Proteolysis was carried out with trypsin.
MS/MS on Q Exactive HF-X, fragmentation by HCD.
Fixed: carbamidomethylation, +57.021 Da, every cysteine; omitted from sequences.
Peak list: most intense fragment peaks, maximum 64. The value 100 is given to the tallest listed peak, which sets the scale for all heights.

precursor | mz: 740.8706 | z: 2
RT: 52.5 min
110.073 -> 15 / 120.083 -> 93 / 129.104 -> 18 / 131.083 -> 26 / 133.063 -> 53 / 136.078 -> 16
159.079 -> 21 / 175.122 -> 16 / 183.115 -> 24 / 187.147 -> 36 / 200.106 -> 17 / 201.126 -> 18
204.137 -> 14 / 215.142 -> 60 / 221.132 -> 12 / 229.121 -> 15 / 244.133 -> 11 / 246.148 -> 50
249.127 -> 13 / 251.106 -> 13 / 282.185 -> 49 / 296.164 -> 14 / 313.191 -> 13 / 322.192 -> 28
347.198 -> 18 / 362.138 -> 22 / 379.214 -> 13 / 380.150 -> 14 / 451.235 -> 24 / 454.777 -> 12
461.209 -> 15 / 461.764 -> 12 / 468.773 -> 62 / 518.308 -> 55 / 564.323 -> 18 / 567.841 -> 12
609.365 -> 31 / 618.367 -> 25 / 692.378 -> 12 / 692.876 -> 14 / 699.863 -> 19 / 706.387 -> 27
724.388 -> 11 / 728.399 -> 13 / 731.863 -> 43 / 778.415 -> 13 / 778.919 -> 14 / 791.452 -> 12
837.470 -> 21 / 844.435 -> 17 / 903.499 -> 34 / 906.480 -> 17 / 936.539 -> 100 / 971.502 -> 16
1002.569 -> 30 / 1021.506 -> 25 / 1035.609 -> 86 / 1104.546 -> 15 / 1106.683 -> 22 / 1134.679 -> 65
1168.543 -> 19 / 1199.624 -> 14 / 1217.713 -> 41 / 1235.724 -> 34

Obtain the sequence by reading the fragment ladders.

The precursor appears at m/z 740.8706 with charge 2+; its neutral mass is 1479.727 Da.

y-ion ladder, read starting at the C-terminus, from H2O plus a proton (19.018):
y1 175.122: +156.104 = R
y2 322.192: +147.070 = F
y3 451.235: +129.043 = E
y4 564.323: +113.088 = L/I
y6 791.452: +227.129 = perhaps A + R, or L/I + N, or Q + V (order unknown)
y7 906.480: +115.028 = D
y8 1021.506: +115.026 = D
y9 1168.543: +147.037 = M(+15.99)
Difference between MH+ and the last y ion: 312.19 = maybe R + R

Take a proton (1.007) as the start and read the b series from the N-terminus:
b2 200.106: +199.099 = perhaps A + Q (order unknown)
b3 313.191: +113.085 = L/I

Combined: <gap 199.099>LM[Oxidation]DD<gap 227.129>LEFR. These steps give only the mass of each gap. L stands for leucine or isoleucine, which have the same mass.

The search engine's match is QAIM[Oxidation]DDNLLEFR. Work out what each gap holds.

QA weighs 199.096, for the gap of 199.099.
NL weighs 227.127, for the gap of 227.129.
Calculated mass 1479.703 Da; observed 1479.727 Da.

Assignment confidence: 0.99
Ion assignments: 120.08 imm. F | 175.12 y(1) | 200.11 b(2) | 296.16 b(3)-NH3 | 313.19 b(3) | 322.19 y(2) | 451.24 y(3) | 564.32 y(4) | 731.86 parent-H2O 2+ | 791.45 y(6) | 906.48 y(7) | 1021.51 y(8) | 1104.55 y(9)-CH4SO | 1168.54 y(9)